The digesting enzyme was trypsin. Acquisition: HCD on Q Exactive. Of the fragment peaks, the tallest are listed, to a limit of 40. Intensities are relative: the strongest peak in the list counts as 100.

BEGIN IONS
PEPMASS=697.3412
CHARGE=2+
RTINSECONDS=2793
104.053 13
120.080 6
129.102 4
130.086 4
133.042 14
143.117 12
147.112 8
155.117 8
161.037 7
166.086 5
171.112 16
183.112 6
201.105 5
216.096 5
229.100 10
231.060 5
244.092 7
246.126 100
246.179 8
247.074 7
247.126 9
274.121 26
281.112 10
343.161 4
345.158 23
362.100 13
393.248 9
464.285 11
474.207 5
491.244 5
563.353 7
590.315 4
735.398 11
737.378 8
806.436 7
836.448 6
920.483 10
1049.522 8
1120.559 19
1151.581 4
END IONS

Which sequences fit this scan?
C[Carbamidomethyl]LAENAGDVAFVK
Match confidence: 99%

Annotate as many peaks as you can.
{"246.126": "a2", "274.121": "b2", "345.158": "b3", "1120.559": "y11", "171.112": "internal VA", "133.042": "a1", "143.117": "internal VA-CO", "464.285": "y4", "735.398": "y7", "920.483": "y9", "393.248": "y3", "246.179": "y2", "1049.522": "y10", "147.112": "y1", "563.353": "y5", "806.436": "y8", "120.080": "imm(F)", "129.102": "y1-H2O", "343.161": "internal AGDV", "130.086": "y1-NH3"}
Probable second peptide in the scan: NEDSLVFVQTDK (2+), giving b2 244.092, y4 491.244, y5 590.315, y6 737.378, y7 836.448